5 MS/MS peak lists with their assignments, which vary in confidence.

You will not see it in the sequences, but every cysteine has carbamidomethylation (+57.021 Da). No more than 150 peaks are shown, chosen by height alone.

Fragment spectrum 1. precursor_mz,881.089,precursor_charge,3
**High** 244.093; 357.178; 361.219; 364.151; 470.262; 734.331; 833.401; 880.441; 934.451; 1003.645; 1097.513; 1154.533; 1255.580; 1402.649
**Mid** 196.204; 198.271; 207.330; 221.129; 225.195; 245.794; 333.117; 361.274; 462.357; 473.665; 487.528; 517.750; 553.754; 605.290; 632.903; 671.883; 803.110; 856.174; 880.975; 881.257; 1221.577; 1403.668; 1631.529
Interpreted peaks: 244.09: b2, 357.18: b3, 361.22: y3, 470.26: b4, 605.29: y5, 734.33: y6, 833.40: y7, 934.45: y8, 1097.51: y9, 1154.53: y10, 1221.58: b10-NH3, 1255.58: y11, 1402.65: y12
Proposed sequence: DQLINYYQSLFTGYTVEEDSVR selected as M+1 (0.98)
Mods: none
Calculated mass: 2639.2391 Da
Backbone bonds with an ion: 12 of 21
Order taken from the database: D1-Q2, N5-L10, E18-D19, S20-R22

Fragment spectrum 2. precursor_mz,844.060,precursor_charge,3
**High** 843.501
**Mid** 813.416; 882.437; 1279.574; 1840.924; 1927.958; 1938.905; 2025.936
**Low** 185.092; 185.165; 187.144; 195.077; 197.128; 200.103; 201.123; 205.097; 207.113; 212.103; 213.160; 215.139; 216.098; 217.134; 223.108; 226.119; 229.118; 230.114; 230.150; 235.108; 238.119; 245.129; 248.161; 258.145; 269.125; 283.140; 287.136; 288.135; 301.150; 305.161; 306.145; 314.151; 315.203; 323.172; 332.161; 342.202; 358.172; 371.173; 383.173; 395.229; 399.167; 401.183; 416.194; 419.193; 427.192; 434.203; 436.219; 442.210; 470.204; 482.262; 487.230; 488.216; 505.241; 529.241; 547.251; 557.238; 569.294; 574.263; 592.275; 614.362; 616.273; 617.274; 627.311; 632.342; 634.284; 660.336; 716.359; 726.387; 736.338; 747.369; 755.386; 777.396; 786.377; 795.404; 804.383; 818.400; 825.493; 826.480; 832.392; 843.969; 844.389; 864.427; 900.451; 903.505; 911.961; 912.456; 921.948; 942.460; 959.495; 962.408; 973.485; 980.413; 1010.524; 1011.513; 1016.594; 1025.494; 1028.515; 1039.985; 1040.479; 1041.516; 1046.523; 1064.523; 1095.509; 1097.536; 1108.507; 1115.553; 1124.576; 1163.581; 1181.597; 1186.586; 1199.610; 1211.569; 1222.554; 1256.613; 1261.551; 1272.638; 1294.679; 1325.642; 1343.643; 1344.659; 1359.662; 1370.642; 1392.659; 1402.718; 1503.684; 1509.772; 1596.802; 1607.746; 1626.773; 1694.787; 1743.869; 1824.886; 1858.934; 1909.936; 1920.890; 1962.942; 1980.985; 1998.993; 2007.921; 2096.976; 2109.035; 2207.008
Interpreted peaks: 185.09: internal SP, 200.10: internal QA, 205.10: b2, 207.11: internal FS-CO, 212.10: internal TQ-H2O, 216.10: internal SQ, 217.13: internal PF-CO, 230.11: internal TQ, 230.15: y2-H2O, 235.11: internal FS, 245.13: internal PF, 248.16: y2, 269.13: internal GTQ-H2O, 283.14: internal TQA-H2O, 287.14: internal GTQ, 288.14: b3-H2O, 301.15: internal TQA, 306.15: b3, 314.15: internal SPF-H2O, 332.16: internal SPF, 358.17: internal GTQA, 395.23: y3, 416.19: b4-H2O, 419.19: internal SPFS, 434.20: b4, 482.26: y4, 487.23: b5-H2O, 488.22: b5-NH3, 505.24: b5, 547.25: internal PFSSQ, 569.29: y5, 574.26: b6-H2O, 592.28: b6, 660.34: internal PFSSQL, 716.36: y6, 755.39: y14-H3PO4++, 795.40: y7-H2O, 804.38: y14++, 813.42: y7, 882.44: y8-H3PO4, 962.41: y8-H2O, 980.41: y8, 1010.52: y9-H3PO4, 1039.99: y19-H2O++, 1040.48: y19-H2O++ isotope, 1108.51: y9, 1124.58: y10-H3PO4, 1181.60: y11-H3PO4, 1222.55: y10, 1279.57: y11, 1294.68: y12-H3PO4, 1392.66: y12, 1503.68: y13-NH3, 1509.77: y14-H3PO4, 1596.80: y15-H3PO4, 1607.75: y14, 1694.79: y15, 1743.87: y16-H3PO4, 1840.92: y17-H3PO4, 1920.89: y17-H2O, 1927.96: y18-H3PO4, 1938.91: y17, 1998.99: y19-H3PO4, 2007.92: y18-H2O, 2025.94: y18, 2096.98: y19, 2207.01: y20-H2O
Proposed sequence: FGTQASPFSSQLGNKS[Phospho]PFSSFTK (0.99)
Mods: phosphorylation on S16
Calculated mass: 2529.1577 Da
Backbone bonds with an ion: 18 of 22
Order taken from the database: F1-G2, P7-F8, S10-Q11, T22-K23

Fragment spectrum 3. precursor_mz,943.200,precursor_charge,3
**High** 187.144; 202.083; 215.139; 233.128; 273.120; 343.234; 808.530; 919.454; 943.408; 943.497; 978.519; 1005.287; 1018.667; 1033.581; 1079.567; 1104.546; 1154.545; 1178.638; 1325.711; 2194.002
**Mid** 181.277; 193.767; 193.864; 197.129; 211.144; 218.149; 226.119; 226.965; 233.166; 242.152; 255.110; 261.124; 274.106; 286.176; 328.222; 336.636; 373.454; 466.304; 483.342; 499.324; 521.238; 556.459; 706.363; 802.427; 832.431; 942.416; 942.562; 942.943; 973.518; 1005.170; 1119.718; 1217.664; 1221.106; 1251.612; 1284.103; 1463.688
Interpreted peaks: 187.14: a2, 197.13: b2-H2O, 215.14: b2, 242.15: internal IAG, 328.22: b3, 343.23: y3, 466.30: internal PVIGV, 499.32: y5, 808.53: y8, 1018.67: y10, 1033.58: b12, 1119.72: y11
Proposed sequence: TIIAGAGGAAHLPGMVAAM[Oxidation]TPLPVIGVPVK selected as M+2 (0.60) / TIIAGAGGAAHLPGM[Oxidation]VAAMTPLPVIGVPVK selected as M+2 (0.30)

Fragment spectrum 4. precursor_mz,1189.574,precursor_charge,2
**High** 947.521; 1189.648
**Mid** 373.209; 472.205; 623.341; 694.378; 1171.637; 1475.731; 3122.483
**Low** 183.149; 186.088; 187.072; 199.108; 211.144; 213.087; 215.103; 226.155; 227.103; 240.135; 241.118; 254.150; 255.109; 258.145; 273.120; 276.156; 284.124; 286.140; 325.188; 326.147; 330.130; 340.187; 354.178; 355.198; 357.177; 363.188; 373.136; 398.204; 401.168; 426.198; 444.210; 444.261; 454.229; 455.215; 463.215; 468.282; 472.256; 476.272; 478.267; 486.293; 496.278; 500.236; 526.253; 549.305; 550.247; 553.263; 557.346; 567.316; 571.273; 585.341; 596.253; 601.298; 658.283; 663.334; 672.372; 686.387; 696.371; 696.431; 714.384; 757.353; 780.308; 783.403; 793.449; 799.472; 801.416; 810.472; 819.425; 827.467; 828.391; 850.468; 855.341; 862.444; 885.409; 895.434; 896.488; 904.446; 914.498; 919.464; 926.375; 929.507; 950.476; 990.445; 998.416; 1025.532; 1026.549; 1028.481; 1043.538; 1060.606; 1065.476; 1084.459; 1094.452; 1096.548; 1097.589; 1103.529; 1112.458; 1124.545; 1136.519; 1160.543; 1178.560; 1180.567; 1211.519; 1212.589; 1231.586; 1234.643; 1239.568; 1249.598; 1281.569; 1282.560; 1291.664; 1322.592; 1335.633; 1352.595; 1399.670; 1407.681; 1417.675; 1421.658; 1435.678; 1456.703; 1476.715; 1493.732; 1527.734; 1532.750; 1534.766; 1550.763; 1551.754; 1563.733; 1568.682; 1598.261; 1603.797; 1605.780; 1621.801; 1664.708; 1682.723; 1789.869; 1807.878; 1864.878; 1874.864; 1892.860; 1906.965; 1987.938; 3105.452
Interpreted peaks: 187.07: b2, 258.15: a3, 276.16: y2, 286.14: b3, 325.19: internal NPL, 330.13: internal DVD, 340.19: internal LPE, 355.20: y3-H2O, 373.21: y3, 401.17: b4, 444.21: a5, 454.23: internal ENPL, 468.28: y4-H2O, 472.21: b5, 486.29: y4, 553.26: b6-H2O, 571.27: b6, 696.43: y6, 757.35: b7, 793.45: y7-NH3, 810.47: y7, 828.39: b8, 885.41: b9, 895.43: y16-H2O++, 904.45: y16++, 1026.55: y9, 1096.55: y20++, 1097.59: y10, 1180.57: parent-H2O++, 1234.64: y11, 1281.57: b12, 1291.66: y12, 1352.60: b13, 1475.73: y13-H2O, 1476.72: y13-NH3, 1493.73: y13, 1532.75: y14-H2O, 1550.76: y14, 1551.75: y14 isotope, 1568.68: b15, 1603.80: y15-H2O, 1621.80: y15, 1664.71: b16-H2O, 1682.72: b16, 1789.87: y16-H2O, 1807.88: y16, 1874.86: b18-H2O, 1892.86: b18, 1906.97: y17, 1987.94: b19-H2O
Proposed sequence: ADVDAVWAGW[Oxidation]GHASENPLLPEK (0.90)
Mods: oxidation on W10
Calculated mass: 2377.1339 Da
Backbone bonds with an ion: 17 of 21
Order taken from the database: A1-D2, S14-E15, P17-L18, E21-K22

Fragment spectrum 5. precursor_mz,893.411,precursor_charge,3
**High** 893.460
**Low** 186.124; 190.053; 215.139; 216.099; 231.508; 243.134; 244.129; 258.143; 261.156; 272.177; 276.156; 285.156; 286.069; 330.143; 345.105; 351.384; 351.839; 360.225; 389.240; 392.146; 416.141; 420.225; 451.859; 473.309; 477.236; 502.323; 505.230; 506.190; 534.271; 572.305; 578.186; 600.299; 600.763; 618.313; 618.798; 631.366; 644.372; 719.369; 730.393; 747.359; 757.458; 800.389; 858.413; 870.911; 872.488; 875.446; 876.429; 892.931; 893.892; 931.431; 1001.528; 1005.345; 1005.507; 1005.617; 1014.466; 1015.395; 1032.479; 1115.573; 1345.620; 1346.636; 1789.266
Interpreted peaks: 244.13: y2-NH3, 261.16: y2, 285.16: internal IGN, 330.14: internal TNN, 345.11: internal DDN, 360.23: y3, 416.14: internal NADD, 473.31: y4, 572.31: b6, 644.37: y6, 757.46: y7, 800.39: b8, 872.49: y8, 931.43: b9, 1001.53: y9, 1014.47: b10-H2O, 1032.48: b10, 1115.57: y10, 1345.62: y12
Proposed sequence: KLGGSENNMTNNADDNEDIGNLVNK selected as M+2 (0.98)
Mods: none
Calculated mass: 2675.2093 Da
Backbone bonds with an ion: 13 of 24
Order taken from the database: K1-E6, N11-A13, G20-N21, N24-K25

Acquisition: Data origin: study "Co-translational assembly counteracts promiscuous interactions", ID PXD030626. In terms of species, the sample is from Saccharomyces cerevisiae. Digestion was done with trypsin. MS used: Orbitrap Fusion Lumos. Multiply charged fragments may be listed at their singly charged m/z, since the data were charge-deconvoluted.